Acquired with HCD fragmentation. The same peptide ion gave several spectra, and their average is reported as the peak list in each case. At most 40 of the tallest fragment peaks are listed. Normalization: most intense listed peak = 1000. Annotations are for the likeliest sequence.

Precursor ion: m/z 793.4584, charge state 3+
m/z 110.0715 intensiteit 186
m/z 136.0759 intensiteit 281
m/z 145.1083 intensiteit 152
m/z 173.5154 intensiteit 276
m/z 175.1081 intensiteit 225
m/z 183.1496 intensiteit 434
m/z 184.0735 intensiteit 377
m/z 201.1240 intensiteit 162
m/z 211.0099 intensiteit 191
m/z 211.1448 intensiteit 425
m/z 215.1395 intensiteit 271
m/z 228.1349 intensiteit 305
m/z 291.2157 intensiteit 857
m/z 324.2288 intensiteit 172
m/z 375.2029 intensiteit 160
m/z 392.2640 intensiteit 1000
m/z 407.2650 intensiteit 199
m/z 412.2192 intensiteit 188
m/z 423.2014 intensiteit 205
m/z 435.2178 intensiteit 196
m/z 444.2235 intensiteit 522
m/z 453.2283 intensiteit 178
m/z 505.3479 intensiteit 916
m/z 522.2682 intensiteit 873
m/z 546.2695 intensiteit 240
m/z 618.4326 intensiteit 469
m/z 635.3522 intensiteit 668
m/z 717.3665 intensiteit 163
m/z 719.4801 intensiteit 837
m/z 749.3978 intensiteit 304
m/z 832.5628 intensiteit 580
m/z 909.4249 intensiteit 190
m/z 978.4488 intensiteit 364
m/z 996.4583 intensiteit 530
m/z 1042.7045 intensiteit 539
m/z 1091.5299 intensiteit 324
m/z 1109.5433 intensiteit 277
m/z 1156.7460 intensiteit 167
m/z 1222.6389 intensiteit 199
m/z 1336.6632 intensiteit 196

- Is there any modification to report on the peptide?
  Yes, the peptide carries an iTRAQ 4-plex tag on the N-terminus, carbamidomethylation on C6 and an iTRAQ 4-plex tag on K18.

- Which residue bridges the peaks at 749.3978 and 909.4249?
  For a gap of 160.0271, the match is cysteine (C) with carbamidomethylation, with residue mass 160.0306.

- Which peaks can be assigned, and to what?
  136.0759 -> Imm-Y, 145.1083 -> tag ion, 183.1496 -> int(PL-CO), 201.1240 -> int(SI), 211.1448 -> int(PL), 215.1395 -> int(LT), 228.1349 -> int(LN), 291.2157 -> y(1), 324.2288 -> int(PLL), 392.2640 -> y(2), 423.2014 -> b(2), 505.3479 -> y(3), 522.2682 -> b(3), 618.4326 -> y(4), 635.3522 -> b(4), 719.4801 -> y(5), 749.3978 -> b(5), 832.5628 -> y(6), 909.4249 -> b(6), 978.4488 -> b(7)-H2O, 996.4583 -> b(7), 1042.7045 -> y(8), 1091.5299 -> b(8)-H2O, 1109.5433 -> b(8), 1156.7460 -> y(9), 1222.6389 -> b(9), 1336.6632 -> b(10)

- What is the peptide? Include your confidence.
  [+144.1021]-DYVLNC[+57.0215]SILNPLLTLLTK[+144.1021]
Confidence in the match: almost certain, 99%

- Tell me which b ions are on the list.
  b2, b3, b4, b5, b6, b7, b8, b9 and b10.

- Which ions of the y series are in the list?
  y1, y2, y3, y4, y5, y6, y8 and y9.

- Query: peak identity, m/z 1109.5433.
  Ion b(8) is the peak at m/z 1109.5433: the first 8 residues (DYVLNCSI), charge 1+.